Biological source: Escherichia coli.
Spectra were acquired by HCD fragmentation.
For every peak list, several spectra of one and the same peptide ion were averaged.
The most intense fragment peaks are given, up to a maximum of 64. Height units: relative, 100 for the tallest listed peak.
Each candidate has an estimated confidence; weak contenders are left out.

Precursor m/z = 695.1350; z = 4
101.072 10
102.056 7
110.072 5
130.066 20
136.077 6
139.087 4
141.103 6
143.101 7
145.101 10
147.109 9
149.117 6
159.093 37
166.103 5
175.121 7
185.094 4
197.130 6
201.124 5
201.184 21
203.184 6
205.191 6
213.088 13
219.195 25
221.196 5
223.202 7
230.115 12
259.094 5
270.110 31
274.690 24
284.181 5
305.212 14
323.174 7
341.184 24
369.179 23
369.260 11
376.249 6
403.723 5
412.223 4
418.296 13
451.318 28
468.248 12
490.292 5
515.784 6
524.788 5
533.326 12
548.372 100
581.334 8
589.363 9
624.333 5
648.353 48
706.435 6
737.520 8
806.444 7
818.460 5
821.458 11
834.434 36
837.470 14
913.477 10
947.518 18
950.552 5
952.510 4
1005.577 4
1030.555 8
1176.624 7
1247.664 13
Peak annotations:
- 451.32: y1 +K[iTRAQ8plex]
- 548.37: y2 +P
- 274.69: y2^2
- 837.47: y5 +SSD
- 950.55: y6 +L
- 418.30: b1 +[iTRAQ8plex]-L
- 533.33: b2 +D
- 648.35: b3 +D
- 834.43: b4 +W
- 947.52: b5 +L
- 1176.62: b7 +TQ
- 1247.66: b8 +A
- 1030.56: b6-18
- 806.44: a4
- 185.09: PD-28 internal
- 201.12: LS internal
- 213.09: PD internal
- 230.12: TQ internal
- 270.11: PDG internal
- 369.18: PDGV internal
- 468.25: PDGVV internal
- 581.33: PDGVVL internal
- 101.07: imm Q
- 159.09: imm W
- 305.21: intact tag
Likeliest peptide: [iTRAQ8plex]-LDDWLTQAPDGVVLLSSDPK[iTRAQ8plex] (almost certain)
Bond coverage: 11 of 19 | Residues the ladder does not order: T6-Q7, P9-L14, S16-D18